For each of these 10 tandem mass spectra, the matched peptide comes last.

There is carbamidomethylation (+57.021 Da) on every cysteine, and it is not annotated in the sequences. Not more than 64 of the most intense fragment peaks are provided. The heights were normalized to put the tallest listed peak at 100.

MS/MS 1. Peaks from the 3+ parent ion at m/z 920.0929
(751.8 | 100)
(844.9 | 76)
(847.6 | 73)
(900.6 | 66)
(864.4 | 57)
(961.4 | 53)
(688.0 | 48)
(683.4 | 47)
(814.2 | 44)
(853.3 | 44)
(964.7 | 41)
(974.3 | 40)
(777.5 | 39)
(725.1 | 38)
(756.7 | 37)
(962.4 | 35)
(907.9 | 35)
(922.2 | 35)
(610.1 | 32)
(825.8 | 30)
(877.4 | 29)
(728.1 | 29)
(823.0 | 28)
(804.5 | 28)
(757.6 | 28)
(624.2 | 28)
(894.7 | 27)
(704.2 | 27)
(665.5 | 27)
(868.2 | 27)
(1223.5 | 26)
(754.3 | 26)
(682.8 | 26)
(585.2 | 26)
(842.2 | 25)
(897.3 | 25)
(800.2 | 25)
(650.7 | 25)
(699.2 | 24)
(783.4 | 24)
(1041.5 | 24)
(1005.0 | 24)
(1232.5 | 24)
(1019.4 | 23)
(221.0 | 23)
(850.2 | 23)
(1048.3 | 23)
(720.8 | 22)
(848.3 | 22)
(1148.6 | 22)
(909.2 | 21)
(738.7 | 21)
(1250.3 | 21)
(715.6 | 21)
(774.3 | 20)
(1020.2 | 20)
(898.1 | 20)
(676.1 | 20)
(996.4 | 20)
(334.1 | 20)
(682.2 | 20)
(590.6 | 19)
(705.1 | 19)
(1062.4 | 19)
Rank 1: TEQYAAHM[+15.9949]YHDLLQGM[+15.9949]NINTTFK
Confidence: 90%
Modified residues: oxidation on M8 and oxidation on M16 | Observed mass: 2757.257 Da
Peaks accounted for: b16++ = 961.4, y5 = 610.1, b7-H2O = 783.4, y9 = 1041.5, y17++ = 1048.3, b12++ = 738.7, b11++ = 682.2

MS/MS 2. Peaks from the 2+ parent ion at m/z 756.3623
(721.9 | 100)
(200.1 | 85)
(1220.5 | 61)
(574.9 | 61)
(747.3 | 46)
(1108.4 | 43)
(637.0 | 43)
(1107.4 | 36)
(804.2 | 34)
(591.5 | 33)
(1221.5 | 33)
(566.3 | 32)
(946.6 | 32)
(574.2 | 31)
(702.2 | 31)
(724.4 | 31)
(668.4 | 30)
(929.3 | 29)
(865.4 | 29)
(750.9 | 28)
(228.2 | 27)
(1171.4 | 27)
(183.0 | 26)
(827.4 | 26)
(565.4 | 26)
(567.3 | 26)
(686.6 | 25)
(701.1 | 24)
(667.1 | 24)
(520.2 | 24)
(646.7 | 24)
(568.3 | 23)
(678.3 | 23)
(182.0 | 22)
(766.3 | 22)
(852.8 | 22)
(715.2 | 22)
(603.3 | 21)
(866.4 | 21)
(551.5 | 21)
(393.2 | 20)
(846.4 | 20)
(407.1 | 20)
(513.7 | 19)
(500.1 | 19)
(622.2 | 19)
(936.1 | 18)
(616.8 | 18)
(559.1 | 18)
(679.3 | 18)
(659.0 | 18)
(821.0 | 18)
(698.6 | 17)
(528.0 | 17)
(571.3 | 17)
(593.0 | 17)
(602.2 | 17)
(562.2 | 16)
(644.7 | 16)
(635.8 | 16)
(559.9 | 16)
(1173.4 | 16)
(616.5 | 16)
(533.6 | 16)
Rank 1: QVLGNAYVM[+15.9949]ESER
Confidence: 99%
Modified residues: oxidation on M9 | Observed mass: 1510.710 Da
Peaks accounted for: a2 = 200.1, precursor-H2O++ = 747.3, y7 = 929.3, b2 = 228.2, y10 = 1171.4, b8-H2O = 827.4, b6-H2O = 565.4, y5 = 667.1, y4 = 520.2, y6 = 766.3

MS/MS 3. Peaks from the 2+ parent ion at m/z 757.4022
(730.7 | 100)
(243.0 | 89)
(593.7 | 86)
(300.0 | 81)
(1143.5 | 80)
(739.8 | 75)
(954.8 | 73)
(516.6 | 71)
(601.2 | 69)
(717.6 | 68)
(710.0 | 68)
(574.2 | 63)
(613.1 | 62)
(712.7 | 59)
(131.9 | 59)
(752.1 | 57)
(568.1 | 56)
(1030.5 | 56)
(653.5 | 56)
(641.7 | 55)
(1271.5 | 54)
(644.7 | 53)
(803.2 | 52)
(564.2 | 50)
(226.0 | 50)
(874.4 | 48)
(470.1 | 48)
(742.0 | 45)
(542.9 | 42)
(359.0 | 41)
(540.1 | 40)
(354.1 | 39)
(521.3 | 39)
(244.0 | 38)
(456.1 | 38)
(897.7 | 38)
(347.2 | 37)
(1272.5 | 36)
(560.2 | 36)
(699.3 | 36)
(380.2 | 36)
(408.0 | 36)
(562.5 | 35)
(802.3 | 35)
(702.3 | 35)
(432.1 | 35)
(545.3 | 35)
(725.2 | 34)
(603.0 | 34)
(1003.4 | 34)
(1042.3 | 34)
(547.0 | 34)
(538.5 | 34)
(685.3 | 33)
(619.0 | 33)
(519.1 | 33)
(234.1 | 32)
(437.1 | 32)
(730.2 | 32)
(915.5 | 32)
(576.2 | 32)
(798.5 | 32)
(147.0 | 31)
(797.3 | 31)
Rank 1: NQGALDIQNNVLSK
Confidence: 99%
Modified residues: none | Observed mass: 1512.790 Da
Peaks accounted for: b2 = 243.0, b3 = 300.0, y10 = 1143.5, y9 = 1030.5, y12 = 1271.5, b2-NH3 = 226.0, b4-NH3 = 354.1, y3 = 347.2, y12 iso1 = 1272.5, y5 = 560.2, y7 = 802.3, y2 = 234.1, y8 = 915.5, y1 = 147.0

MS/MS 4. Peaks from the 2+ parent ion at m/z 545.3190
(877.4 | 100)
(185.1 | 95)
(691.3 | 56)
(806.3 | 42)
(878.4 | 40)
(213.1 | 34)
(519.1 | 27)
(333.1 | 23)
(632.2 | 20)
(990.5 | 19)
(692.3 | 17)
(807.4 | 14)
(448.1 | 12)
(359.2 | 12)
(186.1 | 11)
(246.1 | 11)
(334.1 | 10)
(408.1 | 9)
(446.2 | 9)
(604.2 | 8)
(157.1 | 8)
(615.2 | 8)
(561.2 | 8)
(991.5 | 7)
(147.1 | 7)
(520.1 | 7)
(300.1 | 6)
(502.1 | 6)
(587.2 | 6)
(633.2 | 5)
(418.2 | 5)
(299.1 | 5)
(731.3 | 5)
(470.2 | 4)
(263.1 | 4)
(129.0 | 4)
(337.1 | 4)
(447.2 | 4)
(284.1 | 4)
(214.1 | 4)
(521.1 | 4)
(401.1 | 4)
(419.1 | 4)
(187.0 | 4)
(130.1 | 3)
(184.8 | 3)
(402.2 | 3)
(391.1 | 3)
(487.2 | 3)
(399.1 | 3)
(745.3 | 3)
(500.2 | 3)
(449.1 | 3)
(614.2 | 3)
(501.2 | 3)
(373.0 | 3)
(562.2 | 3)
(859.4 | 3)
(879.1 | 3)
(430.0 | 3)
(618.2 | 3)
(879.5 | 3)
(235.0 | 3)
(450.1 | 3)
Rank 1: VLADFGQIVK
Confidence: 99%
Modified residues: none | Observed mass: 1088.623 Da
Peaks accounted for: y8 = 877.4, a2 = 185.1, y6 = 691.3, y7 = 806.3, y8 iso1 = 878.4, b2 = 213.1, y9 = 990.5, y6 iso1 = 692.3, y7 iso1 = 807.4, y3 = 359.2, y2 = 246.1, y9 iso1 = 991.5, y1 = 147.1, b7 = 731.3, y4-NH3 = 470.2, y1-H2O = 129.0, b3 = 284.1, y4 = 487.2, b4 = 399.1, y8-H2O = 859.4

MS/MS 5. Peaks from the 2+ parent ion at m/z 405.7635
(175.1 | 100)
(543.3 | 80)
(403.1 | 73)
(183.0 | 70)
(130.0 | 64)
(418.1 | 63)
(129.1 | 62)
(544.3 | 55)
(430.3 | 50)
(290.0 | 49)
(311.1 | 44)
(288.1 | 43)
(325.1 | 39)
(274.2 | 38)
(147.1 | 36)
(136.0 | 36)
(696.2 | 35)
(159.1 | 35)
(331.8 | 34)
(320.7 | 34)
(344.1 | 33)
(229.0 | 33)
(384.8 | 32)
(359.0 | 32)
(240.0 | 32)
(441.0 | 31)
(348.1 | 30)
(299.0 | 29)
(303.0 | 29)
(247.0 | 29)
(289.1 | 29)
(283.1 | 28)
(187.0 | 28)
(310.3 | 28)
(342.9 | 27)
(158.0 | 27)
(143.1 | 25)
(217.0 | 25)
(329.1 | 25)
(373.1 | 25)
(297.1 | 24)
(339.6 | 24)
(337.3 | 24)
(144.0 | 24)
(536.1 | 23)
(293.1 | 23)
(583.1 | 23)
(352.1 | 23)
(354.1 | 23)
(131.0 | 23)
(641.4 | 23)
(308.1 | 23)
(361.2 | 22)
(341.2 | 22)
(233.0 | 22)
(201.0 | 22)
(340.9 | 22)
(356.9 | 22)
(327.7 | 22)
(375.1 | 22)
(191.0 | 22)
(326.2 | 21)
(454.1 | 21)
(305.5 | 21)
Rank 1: GIPLGVVR
Confidence: 90%
Modified residues: none | Observed mass: 809.512 Da
Peaks accounted for: y1 = 175.1, y5 = 543.3, y4 = 430.3, y2 = 274.2, y6++ = 320.7, a3 = 240.0, a2 = 143.1, y3 = 373.1

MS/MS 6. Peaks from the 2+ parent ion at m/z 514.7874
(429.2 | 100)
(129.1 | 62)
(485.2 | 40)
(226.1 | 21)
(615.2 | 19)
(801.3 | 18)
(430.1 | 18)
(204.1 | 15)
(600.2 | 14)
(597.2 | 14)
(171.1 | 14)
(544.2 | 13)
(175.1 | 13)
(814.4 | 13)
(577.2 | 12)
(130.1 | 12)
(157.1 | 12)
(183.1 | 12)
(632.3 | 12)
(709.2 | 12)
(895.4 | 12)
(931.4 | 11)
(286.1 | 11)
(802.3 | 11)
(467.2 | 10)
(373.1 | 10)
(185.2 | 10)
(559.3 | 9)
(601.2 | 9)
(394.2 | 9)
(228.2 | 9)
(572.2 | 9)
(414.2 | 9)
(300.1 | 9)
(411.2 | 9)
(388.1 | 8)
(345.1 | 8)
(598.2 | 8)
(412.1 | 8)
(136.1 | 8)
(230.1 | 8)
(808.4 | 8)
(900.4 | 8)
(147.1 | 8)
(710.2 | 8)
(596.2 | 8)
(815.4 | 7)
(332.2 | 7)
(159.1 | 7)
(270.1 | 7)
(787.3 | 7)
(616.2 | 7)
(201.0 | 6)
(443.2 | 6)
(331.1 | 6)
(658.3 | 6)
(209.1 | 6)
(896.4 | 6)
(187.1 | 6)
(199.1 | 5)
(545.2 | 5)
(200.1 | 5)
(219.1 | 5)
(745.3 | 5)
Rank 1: KVWWPQGK
Confidence: 99%
Modified residues: none | Observed mass: 1027.560 Da
Peaks accounted for: y4 = 429.2, y1-H2O = 129.1, y5 = 615.2, y6 = 801.3, y4 iso1 = 430.1, y2 = 204.1, b4 = 600.2, y6 iso1 = 802.3, b2 = 228.2, a4 = 572.2, b3 = 414.2, b6-NH3 = 808.4, y7 = 900.4, y1 = 147.1, y3 = 332.2, imm W = 159.1, y5 iso1 = 616.2, y2-NH3 = 187.1

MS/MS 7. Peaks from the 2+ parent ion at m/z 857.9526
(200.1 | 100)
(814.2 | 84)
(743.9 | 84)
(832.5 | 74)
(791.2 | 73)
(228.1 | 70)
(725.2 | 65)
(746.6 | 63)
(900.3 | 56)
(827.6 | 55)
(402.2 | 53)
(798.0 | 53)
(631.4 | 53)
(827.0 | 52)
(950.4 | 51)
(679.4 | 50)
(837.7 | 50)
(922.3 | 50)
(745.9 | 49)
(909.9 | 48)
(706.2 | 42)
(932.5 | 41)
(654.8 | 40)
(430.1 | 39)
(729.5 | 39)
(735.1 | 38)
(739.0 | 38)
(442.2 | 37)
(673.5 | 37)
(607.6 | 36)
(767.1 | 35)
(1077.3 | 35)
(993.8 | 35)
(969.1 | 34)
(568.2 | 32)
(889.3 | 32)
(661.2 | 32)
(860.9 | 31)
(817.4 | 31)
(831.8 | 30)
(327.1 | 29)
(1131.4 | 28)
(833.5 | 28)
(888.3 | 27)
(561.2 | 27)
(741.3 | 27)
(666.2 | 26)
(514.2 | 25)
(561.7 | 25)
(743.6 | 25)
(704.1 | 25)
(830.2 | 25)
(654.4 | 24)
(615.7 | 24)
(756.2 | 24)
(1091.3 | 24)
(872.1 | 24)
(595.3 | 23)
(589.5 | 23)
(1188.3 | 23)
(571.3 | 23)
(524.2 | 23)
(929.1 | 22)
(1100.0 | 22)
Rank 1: NIVDVGGGDATNSIALAK
Confidence: 90%
Modified residues: none | Observed mass: 1713.891 Da
Peaks accounted for: a2 or y2-H2O = 200.1, b2 = 228.1, y4 = 402.2, b4 = 442.2, y8 = 817.4, b3 = 327.1, y9 = 888.3, b5-NH3 = 524.2

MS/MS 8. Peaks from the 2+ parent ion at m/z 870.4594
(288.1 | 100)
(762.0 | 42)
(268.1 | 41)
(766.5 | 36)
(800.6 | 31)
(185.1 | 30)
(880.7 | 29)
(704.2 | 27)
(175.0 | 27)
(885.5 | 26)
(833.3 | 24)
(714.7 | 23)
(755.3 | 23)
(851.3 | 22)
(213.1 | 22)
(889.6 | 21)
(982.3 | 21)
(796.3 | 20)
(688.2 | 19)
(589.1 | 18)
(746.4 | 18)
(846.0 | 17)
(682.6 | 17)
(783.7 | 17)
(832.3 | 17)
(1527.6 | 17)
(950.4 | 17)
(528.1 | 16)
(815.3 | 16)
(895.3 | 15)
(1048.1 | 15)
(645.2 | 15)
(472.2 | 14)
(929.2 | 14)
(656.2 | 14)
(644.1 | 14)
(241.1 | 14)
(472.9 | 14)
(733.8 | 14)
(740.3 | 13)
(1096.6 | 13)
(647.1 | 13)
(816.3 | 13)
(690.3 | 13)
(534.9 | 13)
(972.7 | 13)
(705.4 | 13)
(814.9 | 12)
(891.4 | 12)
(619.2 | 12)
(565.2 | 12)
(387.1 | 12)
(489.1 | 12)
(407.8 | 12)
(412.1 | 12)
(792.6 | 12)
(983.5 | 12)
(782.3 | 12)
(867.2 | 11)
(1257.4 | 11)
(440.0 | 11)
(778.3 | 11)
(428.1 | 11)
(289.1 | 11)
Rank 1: IVSGGTENHVMLVDLR
Confidence: 90%
Modified residues: none | Observed mass: 1738.904 Da
Peaks accounted for: y2 = 288.1, a2 = 185.1, y1 = 175.0, b2 = 213.1, y8 = 982.3, y6 = 746.4, y14 = 1527.6, b9 = 895.3, b7 = 644.1, b8-H2O = 740.3, y9 = 1096.6

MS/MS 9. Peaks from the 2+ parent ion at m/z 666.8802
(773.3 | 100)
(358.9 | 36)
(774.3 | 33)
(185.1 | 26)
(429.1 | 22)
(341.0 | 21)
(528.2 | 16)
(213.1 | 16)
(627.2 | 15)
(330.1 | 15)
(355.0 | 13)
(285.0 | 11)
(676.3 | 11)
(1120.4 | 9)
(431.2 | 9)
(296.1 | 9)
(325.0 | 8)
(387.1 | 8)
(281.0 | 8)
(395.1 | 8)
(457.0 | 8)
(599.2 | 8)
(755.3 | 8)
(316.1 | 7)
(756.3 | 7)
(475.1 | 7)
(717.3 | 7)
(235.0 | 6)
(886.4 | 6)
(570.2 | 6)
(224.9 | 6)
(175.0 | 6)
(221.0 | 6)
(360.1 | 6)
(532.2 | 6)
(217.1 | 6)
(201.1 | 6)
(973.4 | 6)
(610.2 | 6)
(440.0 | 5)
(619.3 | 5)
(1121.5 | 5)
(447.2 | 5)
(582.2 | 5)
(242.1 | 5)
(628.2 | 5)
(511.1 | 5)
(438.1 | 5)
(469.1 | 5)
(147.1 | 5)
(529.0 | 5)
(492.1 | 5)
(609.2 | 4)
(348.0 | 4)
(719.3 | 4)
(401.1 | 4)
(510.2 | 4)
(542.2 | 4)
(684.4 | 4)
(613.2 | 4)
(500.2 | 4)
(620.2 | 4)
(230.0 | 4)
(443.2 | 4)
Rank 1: LVFSLPGSTNAVK
Confidence: 99%
Modified residues: none | Observed mass: 1331.746 Da
Peaks accounted for: y8 = 773.3, y8 iso1 = 774.3, a2 = 185.1, b4-H2O = 429.1, b2 = 213.1, y7-H2O++ or y7-NH3++ = 330.1, y7 = 676.3, y11 = 1120.4, y4 = 431.2, y8-H2O = 755.3, y9 = 886.4, y5 = 532.2, y10 = 973.4, y12++ = 610.2, y6 = 619.3, y11 iso1 = 1121.5, b4 = 447.2, y1 = 147.1, b5-H2O = 542.2

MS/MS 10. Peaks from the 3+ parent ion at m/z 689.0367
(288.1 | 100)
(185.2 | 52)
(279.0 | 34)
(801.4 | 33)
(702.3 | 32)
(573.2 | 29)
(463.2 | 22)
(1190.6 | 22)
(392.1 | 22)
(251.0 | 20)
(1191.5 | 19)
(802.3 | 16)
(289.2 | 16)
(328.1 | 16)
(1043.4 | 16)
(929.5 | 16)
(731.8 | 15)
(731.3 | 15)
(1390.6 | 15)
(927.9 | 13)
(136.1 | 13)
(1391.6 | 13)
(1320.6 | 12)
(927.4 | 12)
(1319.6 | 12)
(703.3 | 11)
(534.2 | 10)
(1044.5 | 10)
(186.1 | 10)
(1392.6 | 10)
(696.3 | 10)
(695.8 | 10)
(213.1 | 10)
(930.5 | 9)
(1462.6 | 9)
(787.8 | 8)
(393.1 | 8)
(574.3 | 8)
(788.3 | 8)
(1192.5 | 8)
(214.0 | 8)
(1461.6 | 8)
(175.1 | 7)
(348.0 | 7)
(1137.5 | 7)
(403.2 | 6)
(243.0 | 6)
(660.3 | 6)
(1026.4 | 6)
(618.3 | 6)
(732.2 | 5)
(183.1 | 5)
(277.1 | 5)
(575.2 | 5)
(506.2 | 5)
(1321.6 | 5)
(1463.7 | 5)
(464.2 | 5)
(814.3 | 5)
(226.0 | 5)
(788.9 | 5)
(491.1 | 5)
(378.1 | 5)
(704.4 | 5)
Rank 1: IVDYLAAEFNKVEGIDLR
Confidence: 99%
Modified residues: none | Observed mass: 2064.088 Da
Peaks accounted for: y2 = 288.1, a2 = 185.2, y7 = 801.4, y6 = 702.3, y5 = 573.2, a4 = 463.2, y10 = 1190.6, y10 iso1 = 1191.5, y7 iso1 = 802.3, b3 = 328.1, y9 = 1043.4, y8 = 929.5, y13++ = 731.8, y12 = 1390.6, imm Y = 136.1, y12 iso1 = 1391.6, y11 iso1 = 1320.6, y16++ = 927.4, y11 = 1319.6, y6 iso1 = 703.3, y9 iso1 = 1044.5, y12++ = 696.3, b2 = 213.1, y8 iso1 = 930.5, y14++ = 787.8, y5 iso1 = 574.3, y13 = 1461.6, y1 = 175.1, y3 = 403.2, y11++ = 660.3, y16+++ = 618.3, b4 = 491.1

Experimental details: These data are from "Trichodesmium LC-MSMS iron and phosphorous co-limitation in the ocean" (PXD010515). The sample material stems from Trichodesmium erythraeum IMS101. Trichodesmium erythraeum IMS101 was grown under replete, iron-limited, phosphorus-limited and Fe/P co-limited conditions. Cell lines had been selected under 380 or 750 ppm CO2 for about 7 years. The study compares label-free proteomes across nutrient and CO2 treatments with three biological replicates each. Peptides were produced with trypsin as the protease. The measurements were made on Orbitrap Fusion. Low-resolution MS/MS; allow 0.5 m/z on fragment masses.